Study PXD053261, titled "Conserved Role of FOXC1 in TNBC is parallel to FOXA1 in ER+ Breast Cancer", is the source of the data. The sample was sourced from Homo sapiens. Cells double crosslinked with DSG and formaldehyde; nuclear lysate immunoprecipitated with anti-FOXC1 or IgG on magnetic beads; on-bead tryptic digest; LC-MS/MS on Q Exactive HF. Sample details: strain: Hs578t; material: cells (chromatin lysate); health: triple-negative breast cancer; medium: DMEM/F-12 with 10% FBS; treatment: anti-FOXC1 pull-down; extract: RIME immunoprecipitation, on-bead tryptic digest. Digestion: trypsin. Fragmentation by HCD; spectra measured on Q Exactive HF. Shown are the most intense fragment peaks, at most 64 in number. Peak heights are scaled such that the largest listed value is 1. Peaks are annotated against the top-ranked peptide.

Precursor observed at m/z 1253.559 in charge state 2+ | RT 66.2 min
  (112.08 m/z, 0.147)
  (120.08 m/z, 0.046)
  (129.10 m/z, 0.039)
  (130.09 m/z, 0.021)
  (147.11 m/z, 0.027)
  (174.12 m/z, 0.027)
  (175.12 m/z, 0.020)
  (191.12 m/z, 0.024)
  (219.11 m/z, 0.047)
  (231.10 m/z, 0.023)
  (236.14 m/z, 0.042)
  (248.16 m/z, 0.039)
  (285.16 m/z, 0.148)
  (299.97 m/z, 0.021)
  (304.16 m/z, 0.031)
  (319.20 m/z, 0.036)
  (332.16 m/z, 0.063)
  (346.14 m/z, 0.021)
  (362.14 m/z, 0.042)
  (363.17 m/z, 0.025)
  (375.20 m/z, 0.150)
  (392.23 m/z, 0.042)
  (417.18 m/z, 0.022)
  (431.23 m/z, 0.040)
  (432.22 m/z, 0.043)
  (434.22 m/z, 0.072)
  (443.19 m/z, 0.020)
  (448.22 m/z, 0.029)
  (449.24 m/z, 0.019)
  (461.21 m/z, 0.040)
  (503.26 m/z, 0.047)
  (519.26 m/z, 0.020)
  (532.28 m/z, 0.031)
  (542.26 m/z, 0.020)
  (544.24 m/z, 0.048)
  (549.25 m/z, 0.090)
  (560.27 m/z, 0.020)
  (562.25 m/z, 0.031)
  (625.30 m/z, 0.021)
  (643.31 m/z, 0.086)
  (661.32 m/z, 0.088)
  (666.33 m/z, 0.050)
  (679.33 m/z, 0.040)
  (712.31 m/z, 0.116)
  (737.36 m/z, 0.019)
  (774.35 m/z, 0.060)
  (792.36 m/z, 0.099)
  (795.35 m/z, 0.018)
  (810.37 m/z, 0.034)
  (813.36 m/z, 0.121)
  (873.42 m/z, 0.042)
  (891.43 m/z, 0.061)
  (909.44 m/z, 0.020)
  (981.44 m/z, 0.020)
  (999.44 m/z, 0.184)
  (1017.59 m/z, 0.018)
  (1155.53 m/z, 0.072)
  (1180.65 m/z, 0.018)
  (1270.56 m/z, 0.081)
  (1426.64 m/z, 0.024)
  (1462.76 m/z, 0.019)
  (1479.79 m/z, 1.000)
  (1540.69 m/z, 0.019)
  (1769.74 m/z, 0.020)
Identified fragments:
y1	147.11
y2	248.16
y3	319.20
y4	434.22
y5	549.25
y6	712.31
y7	813.36
y8	999.44
y10	1155.53
y11	1270.56
y13	1426.64
y14	1540.69
b2	219.11
b3	375.20
b4	503.26
b5	666.33
b6	737.36
y1-18	129.10
y1-17	130.09
y7-18	795.35
y8-18	981.44
a2	191.12
internal-QYA	363.17
internal-FK(fo)Q	432.22
internal-K(fo)QY	448.22
internal-K(fo)QYA	519.26
imm. F	120.08
Sequence: AFK(fo)QYANDNGVDGVWTYDDATK (90%)
Modified residues: formylation on K3
Molecular formula: C111H156N28O39
Calculated mass: 2505.1084 Da
Share of listed intensity explained: 37%
Bonds covered: 17 of 21
Neutral mass: 2505.103 Da